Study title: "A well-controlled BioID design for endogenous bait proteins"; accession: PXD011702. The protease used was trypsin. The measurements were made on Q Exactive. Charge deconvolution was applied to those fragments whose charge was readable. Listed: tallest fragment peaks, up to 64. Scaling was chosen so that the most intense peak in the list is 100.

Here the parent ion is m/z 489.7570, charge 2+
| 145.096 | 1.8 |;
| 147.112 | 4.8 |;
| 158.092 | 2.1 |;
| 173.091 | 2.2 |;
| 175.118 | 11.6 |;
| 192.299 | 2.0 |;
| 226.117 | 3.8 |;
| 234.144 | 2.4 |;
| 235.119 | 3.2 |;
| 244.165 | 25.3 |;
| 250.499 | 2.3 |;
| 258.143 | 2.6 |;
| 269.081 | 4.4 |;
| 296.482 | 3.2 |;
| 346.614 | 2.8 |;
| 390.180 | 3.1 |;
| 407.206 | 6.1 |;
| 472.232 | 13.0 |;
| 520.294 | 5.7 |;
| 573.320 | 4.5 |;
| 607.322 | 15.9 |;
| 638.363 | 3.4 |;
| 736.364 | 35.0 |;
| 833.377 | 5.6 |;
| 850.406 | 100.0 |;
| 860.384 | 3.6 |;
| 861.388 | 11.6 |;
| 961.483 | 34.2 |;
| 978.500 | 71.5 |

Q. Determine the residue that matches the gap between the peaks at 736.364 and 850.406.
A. Gap of 114.042 observed, consistent with residue mass 114.043 for asparagine (N).

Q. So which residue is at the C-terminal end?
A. R (arginine).

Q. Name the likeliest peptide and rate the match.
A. KNESLTMR
Reliability: very high
Next best: none close

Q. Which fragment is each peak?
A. 850.406 is y(7)+, 978.500 is precursor+, 736.364 is y(6)+, 607.322 is y(5)+, 175.118 is y(1)+, 407.206 is y(3)+, 520.294 is y(4)+, 833.377 is y(7)-NH3+, 226.117 is b(2)-NH3+, 390.180 is y(3)-NH3+, 158.092 is y(1)-NH3+

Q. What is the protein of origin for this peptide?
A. Nuclear mitotic apparatus protein 1 (NUMA1, Q14980), residues 284 to 291.

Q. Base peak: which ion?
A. m/z 850.406 represents y(7)+, namely the last 7 residues (NESLTMR), charge 1+.

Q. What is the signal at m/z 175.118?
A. The peak at m/z 175.118 belongs to y(1)+, i.e. the last residue (R), charge 1+.

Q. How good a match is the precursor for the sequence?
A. The calculated value is m/z 489.7555, and the resulting error is +3.1 ppm.